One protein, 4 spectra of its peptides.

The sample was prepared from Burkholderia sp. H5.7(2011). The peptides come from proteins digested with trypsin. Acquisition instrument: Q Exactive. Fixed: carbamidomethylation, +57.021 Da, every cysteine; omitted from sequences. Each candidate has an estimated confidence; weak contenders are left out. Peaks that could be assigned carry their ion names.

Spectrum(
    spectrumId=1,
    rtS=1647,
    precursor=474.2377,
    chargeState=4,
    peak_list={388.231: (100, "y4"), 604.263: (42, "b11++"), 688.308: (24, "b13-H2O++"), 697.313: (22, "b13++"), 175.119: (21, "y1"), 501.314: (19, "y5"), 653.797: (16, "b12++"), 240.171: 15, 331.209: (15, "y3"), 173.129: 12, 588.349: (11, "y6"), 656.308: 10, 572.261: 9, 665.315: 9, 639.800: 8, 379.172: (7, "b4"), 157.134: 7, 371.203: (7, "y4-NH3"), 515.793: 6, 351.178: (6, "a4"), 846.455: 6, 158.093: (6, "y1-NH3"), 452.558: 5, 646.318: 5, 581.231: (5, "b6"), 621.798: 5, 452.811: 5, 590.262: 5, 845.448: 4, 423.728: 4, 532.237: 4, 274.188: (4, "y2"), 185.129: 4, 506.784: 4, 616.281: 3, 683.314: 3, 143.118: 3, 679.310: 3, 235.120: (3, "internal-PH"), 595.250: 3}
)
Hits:
* SGPHSDM[Oxidation]PRPEVSLGGVR, 99%

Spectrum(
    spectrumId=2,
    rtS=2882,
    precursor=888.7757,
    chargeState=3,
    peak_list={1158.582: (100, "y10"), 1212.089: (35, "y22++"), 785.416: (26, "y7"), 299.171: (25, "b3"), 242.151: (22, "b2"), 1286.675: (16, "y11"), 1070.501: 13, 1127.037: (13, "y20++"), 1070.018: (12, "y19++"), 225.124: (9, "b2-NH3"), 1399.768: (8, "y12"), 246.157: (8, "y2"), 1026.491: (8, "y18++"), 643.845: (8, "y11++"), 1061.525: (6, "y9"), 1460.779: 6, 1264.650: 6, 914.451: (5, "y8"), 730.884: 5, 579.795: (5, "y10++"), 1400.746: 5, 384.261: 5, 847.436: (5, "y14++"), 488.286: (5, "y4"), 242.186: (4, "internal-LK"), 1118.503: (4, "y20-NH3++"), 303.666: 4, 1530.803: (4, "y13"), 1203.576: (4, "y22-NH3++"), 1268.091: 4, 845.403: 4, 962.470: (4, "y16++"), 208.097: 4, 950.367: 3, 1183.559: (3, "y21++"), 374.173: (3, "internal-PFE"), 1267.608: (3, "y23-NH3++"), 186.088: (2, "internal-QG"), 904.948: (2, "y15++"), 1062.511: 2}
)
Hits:
* IQGLNSGADDYMLKPFEPAELEAR, 99%

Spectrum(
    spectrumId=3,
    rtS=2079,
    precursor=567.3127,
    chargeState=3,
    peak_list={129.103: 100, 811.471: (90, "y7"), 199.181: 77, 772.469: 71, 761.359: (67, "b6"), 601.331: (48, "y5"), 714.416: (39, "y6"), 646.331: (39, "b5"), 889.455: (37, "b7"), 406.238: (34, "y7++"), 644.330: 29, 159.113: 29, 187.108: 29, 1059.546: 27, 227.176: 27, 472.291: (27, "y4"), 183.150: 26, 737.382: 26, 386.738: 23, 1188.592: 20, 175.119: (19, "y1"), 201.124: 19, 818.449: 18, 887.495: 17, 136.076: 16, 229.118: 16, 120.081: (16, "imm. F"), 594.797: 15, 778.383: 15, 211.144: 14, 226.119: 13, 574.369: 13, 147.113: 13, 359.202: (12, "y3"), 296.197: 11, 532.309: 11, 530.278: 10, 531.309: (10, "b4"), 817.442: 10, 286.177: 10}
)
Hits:
* RIFNDDKPLELSPR, 99%

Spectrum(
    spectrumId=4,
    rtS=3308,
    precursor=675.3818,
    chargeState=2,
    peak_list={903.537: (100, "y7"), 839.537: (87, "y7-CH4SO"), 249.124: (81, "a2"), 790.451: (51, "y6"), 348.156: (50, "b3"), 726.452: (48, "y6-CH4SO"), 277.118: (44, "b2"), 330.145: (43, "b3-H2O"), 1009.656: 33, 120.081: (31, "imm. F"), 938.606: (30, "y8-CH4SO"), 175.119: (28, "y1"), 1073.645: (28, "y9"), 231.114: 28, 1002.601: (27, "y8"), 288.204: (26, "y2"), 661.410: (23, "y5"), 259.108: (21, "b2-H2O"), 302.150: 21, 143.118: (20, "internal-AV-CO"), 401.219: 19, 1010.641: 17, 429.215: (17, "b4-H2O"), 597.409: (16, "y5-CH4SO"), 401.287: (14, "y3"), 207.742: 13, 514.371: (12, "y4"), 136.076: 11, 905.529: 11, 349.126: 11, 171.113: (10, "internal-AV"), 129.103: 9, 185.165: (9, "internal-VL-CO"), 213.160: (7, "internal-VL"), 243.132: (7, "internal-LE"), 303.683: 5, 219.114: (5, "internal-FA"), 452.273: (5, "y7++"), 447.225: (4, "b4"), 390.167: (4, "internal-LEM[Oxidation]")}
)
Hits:
* EFAVLEM[Oxidation]LLLR, 99%

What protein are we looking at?
DNA-binding response regulator (basR_6, A0A081V8M4, Burkholderia cepacia).

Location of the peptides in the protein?
IQGLNSGADDYMLKPFEPAELEAR (88-111), SGPHSDMPRPEVSLGGVR (119-136), RIFNDDKPLELSPR (143-156), EFAVLEMLLLR (157-167).

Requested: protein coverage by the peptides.
67 of the 230 residues, or 29%.